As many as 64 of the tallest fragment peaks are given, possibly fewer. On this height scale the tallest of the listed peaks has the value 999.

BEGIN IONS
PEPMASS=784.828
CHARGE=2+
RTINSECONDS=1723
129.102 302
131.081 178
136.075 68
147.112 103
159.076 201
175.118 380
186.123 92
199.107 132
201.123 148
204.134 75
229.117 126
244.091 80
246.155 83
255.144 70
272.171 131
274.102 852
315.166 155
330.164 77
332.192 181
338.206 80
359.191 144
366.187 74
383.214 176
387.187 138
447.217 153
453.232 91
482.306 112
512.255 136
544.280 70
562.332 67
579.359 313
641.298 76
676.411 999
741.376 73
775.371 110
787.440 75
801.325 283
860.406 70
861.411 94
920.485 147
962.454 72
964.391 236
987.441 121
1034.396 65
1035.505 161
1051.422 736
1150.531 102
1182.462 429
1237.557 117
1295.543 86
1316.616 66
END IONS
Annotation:
y1 175.118
y2 246.155
y3 383.214
y4 512.255
y5 641.298
y6 801.325
y7 964.391
y8 1051.422
y9 1182.462
y10 1295.543
b2 159.076
b3 274.102
b4 387.187
y3-NH3 366.187
y8-NH3 1034.396
a2 131.081
a4 359.191
int. DL-CO 201.123
int. DL 229.117
Y immonium 136.075
What it could be:
- SADLMSYC[Carbamidomethyl]EEHAR, probability 99%
PTMs: carbamidomethylation on C8
Organism: Homo sapiens

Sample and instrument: The biological source of the sample is Homo sapiens. Recorded for this sample: clinical group: histologically normal; time: fetal; material: testis; extract: basic reversed-phase peptide fractionation; method: basic reversed-phase fractionation, LTQ Orbitrap Elite; fraction: 29. Peptide fragmentation: HCD.